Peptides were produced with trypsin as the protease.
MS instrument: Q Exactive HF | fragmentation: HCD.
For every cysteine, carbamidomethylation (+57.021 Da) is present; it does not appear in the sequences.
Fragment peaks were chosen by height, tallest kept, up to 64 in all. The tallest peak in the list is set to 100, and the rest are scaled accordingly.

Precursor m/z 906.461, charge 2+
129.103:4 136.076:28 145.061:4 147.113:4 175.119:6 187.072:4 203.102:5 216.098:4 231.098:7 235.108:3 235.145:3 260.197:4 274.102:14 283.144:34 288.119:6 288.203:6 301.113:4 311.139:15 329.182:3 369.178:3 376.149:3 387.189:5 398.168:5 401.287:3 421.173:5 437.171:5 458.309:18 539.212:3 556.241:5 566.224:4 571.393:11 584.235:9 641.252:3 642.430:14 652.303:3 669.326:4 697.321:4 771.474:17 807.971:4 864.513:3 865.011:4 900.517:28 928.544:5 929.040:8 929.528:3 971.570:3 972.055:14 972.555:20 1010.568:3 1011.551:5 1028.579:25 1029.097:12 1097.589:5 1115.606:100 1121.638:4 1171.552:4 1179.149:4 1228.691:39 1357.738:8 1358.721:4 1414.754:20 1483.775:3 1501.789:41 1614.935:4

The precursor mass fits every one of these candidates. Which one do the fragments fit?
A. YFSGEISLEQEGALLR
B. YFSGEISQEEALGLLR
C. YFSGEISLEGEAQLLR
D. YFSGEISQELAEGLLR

Selected: B, YFSGEISQEEALGLLR.

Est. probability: 99%
Fragment assignments: 175.119 = y1+ | 288.203 = y2+ | 401.287 = y3+ | 458.309 = y4+ | 571.393 = y5+ | 642.430 = y6+ | 771.474 = y7+ | 900.517 = y8+ | 1028.579 = y9+ | 1115.606 = y10+ | 1228.691 = y11+ | 1357.738 = y12+ | 1414.754 = y13+ | 1501.789 = y14+ | 311.139 = b2+ | 398.168 = b3+ | 584.235 = b5+ | 697.321 = b6+ | 1010.568 = y9-H2O+ | 1011.551 = y9-NH3+ | 1097.589 = y10-H2O+ | 1483.775 = y14-H2O+ | 566.224 = b5-H2O+ | 283.144 = a2+ | 556.241 = a5+ | 669.326 = a6+ | 145.061 = internal SG | 187.072 = internal GE | 216.098 = internal SQ | 235.108 = internal FS | 274.102 = internal SGE | 329.182 = internal ISQ | 387.189 = internal SGEI | 421.173 = internal FSGE | 136.076 = immonium Y